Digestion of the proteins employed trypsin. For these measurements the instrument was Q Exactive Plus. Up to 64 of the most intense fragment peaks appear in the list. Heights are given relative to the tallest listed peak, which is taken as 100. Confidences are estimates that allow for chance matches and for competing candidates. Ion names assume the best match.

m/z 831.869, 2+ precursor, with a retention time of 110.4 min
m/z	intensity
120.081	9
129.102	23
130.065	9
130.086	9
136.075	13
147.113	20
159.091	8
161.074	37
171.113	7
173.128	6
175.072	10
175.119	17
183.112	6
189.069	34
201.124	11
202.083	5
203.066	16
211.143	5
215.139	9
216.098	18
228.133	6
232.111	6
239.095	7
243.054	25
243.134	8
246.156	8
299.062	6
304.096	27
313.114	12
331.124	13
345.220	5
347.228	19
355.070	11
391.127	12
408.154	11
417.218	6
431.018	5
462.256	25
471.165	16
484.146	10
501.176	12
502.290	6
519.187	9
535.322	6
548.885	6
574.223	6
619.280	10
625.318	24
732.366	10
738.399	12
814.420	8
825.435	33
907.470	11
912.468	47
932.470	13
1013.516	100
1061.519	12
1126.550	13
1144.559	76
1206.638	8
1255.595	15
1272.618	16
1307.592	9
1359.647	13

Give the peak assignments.
147.113: y1 +K, 347.228: y3 +SL, 462.256: y4 +D, 625.318: y5 +Y, 738.399: y6 +L, 825.435: y7 +S, 912.468: y8 +S, 1013.516: y9 +T, 1144.559: y10 +M, 1272.618: y11 +Q, 1359.647: y12 +S, 189.069: b2 +GM, 304.096: b3 +D, 391.127: b4 +S, 519.187: b5 +Q, 129.102: y1-H2O, 130.086: y1-NH3, 1126.550: y10-H2O, 1255.595: y11-NH3, 501.176: b5-H2O, 161.074: a2, 173.128: SL-CO internal, 175.072: SS internal, 183.112: SL-H2O internal, 201.124: SL internal, 203.066: DS internal, 216.098: SQ internal, 313.114: DSQ-H2O internal, 331.124: DSQ internal, 136.075: immonium Y

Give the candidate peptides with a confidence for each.
1. GMDSQMTSSLYDSLK, probability 99%